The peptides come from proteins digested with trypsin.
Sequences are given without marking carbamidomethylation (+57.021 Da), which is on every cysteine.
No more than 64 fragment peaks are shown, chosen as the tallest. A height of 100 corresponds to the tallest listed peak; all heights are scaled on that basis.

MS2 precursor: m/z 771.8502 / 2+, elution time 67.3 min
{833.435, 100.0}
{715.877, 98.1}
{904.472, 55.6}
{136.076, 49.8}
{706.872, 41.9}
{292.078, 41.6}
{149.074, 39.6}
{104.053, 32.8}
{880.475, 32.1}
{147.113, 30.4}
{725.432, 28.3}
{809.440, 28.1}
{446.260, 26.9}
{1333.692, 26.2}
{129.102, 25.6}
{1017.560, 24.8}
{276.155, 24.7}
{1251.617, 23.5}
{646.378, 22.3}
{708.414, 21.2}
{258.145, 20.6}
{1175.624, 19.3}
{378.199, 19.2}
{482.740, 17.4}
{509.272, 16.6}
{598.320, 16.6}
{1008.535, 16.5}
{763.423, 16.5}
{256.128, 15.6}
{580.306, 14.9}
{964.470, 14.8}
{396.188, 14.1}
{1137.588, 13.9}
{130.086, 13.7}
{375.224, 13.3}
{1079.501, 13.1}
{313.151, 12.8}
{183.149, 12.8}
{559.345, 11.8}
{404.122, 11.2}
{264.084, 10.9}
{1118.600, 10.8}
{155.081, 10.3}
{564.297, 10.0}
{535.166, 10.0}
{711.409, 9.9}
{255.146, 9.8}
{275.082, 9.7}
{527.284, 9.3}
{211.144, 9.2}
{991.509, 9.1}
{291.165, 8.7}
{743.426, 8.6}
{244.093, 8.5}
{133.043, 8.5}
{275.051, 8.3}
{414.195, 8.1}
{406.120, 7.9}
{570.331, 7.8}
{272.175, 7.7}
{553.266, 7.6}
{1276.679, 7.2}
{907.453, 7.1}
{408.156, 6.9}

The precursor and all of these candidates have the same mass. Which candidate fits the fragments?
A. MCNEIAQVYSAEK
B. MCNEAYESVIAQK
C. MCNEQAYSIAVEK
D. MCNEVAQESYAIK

C

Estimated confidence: confident, 99%
Annotated peaks:
mz,ion
147.113,y1
276.155,y2
375.224,y3
446.260,y4
559.345,y5
646.378,y6
809.440,y7
880.475,y8
1008.535,y9
1137.588,y10
1251.617,y11
292.078,b2
406.120,b3
535.166,b4
129.102,y1-H2O
130.086,y1-NH3
258.145,y2-H2O
991.509,y9-NH3
264.084,a2
404.122,int CNE
104.053,imm. M
133.043,imm. C(cam)
136.076,imm. Y